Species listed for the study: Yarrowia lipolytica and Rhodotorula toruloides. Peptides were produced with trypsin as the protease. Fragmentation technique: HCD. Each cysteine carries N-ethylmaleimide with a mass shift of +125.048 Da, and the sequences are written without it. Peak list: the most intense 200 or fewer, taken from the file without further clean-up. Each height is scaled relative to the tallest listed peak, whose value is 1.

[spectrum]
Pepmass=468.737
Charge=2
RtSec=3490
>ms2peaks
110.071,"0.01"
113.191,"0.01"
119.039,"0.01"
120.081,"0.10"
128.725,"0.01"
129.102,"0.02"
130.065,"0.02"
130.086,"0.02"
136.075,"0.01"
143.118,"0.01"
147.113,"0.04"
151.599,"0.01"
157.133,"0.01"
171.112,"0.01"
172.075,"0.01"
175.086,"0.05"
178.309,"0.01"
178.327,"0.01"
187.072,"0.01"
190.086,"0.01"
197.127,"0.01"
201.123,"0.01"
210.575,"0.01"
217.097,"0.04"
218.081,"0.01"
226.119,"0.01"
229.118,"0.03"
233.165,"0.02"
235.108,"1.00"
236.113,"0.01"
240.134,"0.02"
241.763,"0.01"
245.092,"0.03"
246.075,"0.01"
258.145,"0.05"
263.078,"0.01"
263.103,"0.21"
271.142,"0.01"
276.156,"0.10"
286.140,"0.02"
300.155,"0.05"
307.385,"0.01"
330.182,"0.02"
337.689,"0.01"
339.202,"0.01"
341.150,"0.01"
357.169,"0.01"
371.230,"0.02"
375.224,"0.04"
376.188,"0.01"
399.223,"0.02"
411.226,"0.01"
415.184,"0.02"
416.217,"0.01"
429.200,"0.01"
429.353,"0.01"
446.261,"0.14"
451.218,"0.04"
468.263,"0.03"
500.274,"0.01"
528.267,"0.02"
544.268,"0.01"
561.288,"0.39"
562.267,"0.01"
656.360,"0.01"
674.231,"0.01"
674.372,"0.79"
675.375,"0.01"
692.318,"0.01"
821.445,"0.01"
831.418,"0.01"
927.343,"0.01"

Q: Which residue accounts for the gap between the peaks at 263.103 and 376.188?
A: A residue mass of 113.084, that of leucine or isoleucine (L/I), matches the observed gap of 113.085.

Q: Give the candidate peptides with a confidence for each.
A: DFLDAVEK (99%)

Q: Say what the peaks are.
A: 147.113: y(1) +K, 276.156: y(2) +E, 375.224: y(3) +V, 446.261: y(4) +A, 561.288: y(5) +D, 674.372: y(6) +L, 337.689: y(6)^2, 821.445: y(7) +F, 411.226: y(7)^2, 263.103: b(2) +DF, 376.188: b(3) +L, 129.102: y(1)-H2O, 130.086: y(1)-NH3, 258.145: y(2)-H2O, 656.360: y(6)-H2O, 245.092: b(2)-H2O, 235.108: a(2), 143.118: internal AV-CO, 171.112: internal AV, 187.072: internal DA, 201.123: internal LD-CO, 229.118: internal LD, 286.140: internal DAV, 300.155: internal LDA, 399.223: internal LDAV, 415.184: internal DAVE, 120.081: imm(F), 236.113: a(2) 13C, 675.375: y(6) 13C

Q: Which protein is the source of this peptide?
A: 26S proteasome regulatory subunit 7 homolog (Rt10032_c08g3519, A0A511KGM9, Rhodotorula toruloides), residues 424 to 431 (shared; other genes: 5).

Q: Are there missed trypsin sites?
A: It has none.

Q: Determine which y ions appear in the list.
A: y1, y2, y3, y4, y5, y6 and y7.